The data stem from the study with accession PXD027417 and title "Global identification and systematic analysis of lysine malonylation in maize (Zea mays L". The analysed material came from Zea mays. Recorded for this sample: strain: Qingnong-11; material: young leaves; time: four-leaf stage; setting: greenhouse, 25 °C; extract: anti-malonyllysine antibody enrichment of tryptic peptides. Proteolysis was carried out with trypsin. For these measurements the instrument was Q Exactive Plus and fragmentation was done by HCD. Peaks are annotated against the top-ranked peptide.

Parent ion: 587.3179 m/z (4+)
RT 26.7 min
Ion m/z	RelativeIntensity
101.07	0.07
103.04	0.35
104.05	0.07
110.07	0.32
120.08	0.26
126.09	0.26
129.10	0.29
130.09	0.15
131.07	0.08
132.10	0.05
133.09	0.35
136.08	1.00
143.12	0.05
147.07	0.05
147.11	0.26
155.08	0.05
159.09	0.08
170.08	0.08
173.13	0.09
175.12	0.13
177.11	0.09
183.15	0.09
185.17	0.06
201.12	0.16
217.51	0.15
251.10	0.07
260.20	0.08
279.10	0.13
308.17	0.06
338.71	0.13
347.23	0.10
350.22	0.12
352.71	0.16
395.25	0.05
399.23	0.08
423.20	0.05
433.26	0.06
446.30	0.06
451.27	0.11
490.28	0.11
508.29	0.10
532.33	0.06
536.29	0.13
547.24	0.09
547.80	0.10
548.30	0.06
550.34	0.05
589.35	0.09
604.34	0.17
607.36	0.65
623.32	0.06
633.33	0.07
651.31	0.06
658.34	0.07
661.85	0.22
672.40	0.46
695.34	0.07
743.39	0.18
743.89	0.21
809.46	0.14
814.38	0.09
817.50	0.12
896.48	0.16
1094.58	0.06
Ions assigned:
m/z 147.11: y(1) +K
m/z 260.20: y(2) +L
m/z 347.23: y(3) +S
m/z 446.30: y(4) +V
m/z 672.40: y(6) +PE
m/z 809.46: y(7) +H
m/z 350.22: b(3) +VIH
m/z 451.27: b(4) +T
m/z 550.34: b(5) +V
m/z 607.36: b(6) +G
m/z 352.71: b(7)^2 +P
m/z 817.50: b(8) +I
m/z 548.30: b(10)^2 +YD
m/z 129.10: y(1)-H2O
m/z 130.09: y(1)-NH3
m/z 433.26: b(4)-H2O
m/z 532.33: b(5)-H2O
m/z 589.35: b(6)-H2O
m/z 185.17: a(2)
m/z 155.08: int. GP
m/z 173.13: int. TV-CO
m/z 201.12: int. TV
m/z 251.10: int. YD-CO
m/z 279.10: int. YD
m/z 110.07: Imm-H
m/z 136.08: Imm-Y
Ranking: {"VIHTVGPIYDLDK(+86.00)HPEVSLK": "high, 99%"}
PTMs: malonylation on K13 | Theoretical neutral mass: 2345.2267 Da | Mass error: +6.7 ppm | Explained intensity: 52% | Bond coverage: 13 of 19 | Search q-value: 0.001 | Measured neutral mass: 2345.242 Da | Residues whose order the peaks leave open: V1-H3, Y9-D10, L11-K13, P15-E16